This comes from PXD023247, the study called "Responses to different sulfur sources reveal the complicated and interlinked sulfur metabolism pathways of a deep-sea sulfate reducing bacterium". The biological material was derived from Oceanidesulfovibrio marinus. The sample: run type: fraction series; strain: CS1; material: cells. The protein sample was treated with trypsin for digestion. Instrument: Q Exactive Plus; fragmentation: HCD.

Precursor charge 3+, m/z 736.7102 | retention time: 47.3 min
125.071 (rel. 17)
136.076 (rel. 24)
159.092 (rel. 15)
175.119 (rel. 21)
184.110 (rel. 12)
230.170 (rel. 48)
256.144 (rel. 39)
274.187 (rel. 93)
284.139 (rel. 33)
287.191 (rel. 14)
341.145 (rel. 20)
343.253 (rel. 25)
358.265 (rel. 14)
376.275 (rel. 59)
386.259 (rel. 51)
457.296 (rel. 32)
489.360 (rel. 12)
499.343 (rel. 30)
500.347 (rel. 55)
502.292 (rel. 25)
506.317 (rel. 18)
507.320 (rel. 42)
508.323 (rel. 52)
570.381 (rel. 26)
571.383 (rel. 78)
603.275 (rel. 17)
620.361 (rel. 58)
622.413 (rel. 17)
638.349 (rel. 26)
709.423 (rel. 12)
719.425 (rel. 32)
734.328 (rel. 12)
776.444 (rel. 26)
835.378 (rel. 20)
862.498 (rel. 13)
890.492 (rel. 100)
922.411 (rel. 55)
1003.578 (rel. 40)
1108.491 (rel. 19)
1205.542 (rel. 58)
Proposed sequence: (+229.16)-NIYVGNLPWSTTEDDVR - 98%
Mods: a TMT 6/10/11-plex tag on the N-terminus | Formula: C95[13C]4H151N24[15N]O32 | Theoretical neutral mass: 2207.1062 Da | Bonds covered: 12 of 16 | Protein match: RNA-binding protein (DQK91_14255, A0A6P1ZE90) | Species: Oceanidesulfovibrio marinus | Precursor neutral mass: 2207.109 Da
Peak assignments: {"y1 +R": 175.12, "y2 +V": 274.19, "y6": 734.33, "y7 +T": 835.38, "y8 +S": 922.41, "y9 +W": 1108.49, "y10 +P": 1205.54, "y10 2+": 603.28, "b2 +(+229.16)-NI": 457.30, "b3 +Y": 620.36, "b4 +V": 719.43, "b5 +G": 776.44, "b6 +N": 890.49, "b7 +L": 1003.58, "a6": 862.50, "int(PW-CO)": 256.14, "int(PW)": 284.14, "immonium Y": 136.08, "immonium W": 159.09, "intact tag": 230.17}